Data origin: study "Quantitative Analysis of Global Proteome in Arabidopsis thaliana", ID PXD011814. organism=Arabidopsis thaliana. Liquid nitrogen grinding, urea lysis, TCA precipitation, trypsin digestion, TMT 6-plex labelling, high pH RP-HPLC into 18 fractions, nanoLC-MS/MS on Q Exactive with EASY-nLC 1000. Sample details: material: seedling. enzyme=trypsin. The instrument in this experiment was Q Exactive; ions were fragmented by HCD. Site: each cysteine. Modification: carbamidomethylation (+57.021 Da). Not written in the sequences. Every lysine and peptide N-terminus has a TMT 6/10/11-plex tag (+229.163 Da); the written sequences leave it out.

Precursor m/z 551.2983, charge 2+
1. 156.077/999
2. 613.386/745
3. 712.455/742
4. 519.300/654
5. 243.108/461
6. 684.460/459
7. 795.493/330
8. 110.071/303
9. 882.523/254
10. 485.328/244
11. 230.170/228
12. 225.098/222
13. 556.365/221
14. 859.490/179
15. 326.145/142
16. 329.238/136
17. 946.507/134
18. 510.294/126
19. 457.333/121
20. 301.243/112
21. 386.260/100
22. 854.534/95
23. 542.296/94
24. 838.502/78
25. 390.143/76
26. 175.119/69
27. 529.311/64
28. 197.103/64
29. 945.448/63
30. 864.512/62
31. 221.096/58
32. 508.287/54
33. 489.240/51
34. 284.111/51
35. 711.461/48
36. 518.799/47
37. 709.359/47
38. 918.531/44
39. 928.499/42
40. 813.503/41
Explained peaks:
110.07 immonium H
156.08 y1
225.10 y2-18
230.17 tag ion
243.11 y2
301.24 a1
326.15 y3-64
329.24 b1
386.26 b2
390.14 y3
457.33 a3
485.33 b3
519.30 p-64^2
542.30 p-18^2
556.37 b4
613.39 b5
684.46 a6
709.36 y8-64
712.46 b6
795.49 b7-64
859.49 b7
882.52 b8-64
Peptide: VGVAGVM[Oxidation]SH (confidence 99%)
Modifications: oxidation on M7 | Calculated mass: 1100.5851 Da | Share of listed intensity explained: 85% | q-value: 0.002 | Neutral mass: 1100.582 Da | Specificity: one end was not made by the enzyme | Order taken from the database: none